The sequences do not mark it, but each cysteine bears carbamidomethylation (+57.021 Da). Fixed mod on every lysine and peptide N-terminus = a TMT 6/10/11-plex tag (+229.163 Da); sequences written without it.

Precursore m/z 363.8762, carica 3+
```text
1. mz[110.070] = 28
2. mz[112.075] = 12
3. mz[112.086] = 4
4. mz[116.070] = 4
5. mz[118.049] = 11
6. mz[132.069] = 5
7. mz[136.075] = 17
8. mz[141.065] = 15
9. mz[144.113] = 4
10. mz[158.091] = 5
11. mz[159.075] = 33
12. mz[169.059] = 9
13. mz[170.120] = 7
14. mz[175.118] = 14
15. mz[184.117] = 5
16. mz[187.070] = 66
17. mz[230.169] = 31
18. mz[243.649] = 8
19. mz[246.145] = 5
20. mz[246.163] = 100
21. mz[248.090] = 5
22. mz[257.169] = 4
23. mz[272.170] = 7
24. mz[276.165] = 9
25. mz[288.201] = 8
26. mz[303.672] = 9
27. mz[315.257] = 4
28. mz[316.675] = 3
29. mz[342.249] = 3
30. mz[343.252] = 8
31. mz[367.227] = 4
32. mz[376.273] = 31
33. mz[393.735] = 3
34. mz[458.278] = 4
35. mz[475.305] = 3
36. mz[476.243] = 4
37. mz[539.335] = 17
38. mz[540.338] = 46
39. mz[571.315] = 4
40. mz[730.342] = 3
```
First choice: IDRAETR (confidence 90%)
Modifications: only the fixed ones
Theoretical neutral mass: 1088.6141 Da
Mass error: -6.7 ppm
Matched intensity: 16%
Bonds covered: 5 of 6
Measured neutral mass: 1088.607 Da
Order not fixed by the main ion series: A4-E5
Interpreted peaks:
y1 +R 175.118
y2 +T 276.165
y4 +AE 476.243
y5++ +R 316.675
b1 +I 343.252
b2 +D 458.278
y1-NH3 158.091
y6-NH3 730.342
a1 315.257
imm. R-NH3 112.086
intact tag 230.169

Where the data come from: They suggest casein labelled with tandem mass tags (TMT) and measured in four runs, possibly as a method or standard test. The enzyme used for digestion was trypsin. Ions fragmented via HCD.